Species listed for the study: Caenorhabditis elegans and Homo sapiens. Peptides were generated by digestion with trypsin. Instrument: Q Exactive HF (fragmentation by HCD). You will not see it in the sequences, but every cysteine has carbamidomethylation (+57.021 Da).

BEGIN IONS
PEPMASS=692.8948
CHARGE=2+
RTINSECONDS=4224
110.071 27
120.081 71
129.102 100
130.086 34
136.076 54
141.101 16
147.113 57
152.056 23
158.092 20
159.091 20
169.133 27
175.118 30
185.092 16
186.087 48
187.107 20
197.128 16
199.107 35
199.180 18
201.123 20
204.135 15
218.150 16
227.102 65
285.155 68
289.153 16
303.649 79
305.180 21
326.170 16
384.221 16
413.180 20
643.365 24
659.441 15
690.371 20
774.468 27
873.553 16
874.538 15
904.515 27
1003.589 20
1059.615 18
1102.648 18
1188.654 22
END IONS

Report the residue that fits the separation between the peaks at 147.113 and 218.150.
Spacing 71.037 -> alanine (A), residue mass 71.037.

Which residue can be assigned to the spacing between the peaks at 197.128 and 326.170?
Observed difference: 129.042. Matching residue: glutamate (E). Residue mass: 129.043.

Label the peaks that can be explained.
- y1, 147.113
- y2, 218.150
- y6, 659.441
- y7, 774.468
- y8, 873.553
- y9, 1059.615
- y10, 1188.654
- y11++, 643.365
- b2, 197.128
- b3, 326.170
- y1-H2O, 129.102
- y1-NH3, 130.086
- y2-NH3, 201.123
- a2, 169.133
- internal PEW, 413.180
- imm(W), 159.091

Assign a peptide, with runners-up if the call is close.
{"VPEWVDTVKLAK": "99%"}

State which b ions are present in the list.
b2 and b3.